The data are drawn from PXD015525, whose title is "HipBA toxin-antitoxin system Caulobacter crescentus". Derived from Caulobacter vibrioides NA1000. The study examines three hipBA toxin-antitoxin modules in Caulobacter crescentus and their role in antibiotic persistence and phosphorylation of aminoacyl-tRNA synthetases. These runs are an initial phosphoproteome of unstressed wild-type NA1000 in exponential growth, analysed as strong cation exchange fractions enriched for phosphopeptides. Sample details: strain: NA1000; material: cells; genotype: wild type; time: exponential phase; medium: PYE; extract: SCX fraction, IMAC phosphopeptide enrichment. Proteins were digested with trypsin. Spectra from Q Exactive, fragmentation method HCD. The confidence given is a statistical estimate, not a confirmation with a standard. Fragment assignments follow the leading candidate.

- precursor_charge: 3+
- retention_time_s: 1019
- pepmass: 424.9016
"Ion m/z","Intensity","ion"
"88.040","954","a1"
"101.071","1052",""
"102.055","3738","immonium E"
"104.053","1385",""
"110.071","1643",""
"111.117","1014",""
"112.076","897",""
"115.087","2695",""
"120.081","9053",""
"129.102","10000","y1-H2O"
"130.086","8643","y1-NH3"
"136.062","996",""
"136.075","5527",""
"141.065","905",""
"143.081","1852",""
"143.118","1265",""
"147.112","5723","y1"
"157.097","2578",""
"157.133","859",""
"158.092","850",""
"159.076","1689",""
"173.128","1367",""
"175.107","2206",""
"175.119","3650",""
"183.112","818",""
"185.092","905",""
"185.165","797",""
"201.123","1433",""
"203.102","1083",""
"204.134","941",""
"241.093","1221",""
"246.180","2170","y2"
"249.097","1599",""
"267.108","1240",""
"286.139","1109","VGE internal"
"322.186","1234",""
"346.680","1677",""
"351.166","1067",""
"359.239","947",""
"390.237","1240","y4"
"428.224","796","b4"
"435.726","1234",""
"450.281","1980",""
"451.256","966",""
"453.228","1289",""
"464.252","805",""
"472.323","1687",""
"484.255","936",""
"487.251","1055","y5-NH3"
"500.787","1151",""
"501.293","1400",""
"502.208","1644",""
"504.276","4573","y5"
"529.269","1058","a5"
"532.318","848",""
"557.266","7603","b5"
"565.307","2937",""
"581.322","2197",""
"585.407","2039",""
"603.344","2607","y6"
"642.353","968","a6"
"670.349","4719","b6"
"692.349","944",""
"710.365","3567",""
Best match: DRVGEIVNGSVK, probability 0.99
Modifications: none
Chemical formula: C53H93N17O19
Theoretical neutral mass: 1271.6834 Da
Mass error: -0.3 ppm
Explained intensity: 41%
Source protein: Transcription termination/antitermination protein NusA (nusA, A0A0H3C3M7)
Order not shown by the fragments: D1-G4, G9-S10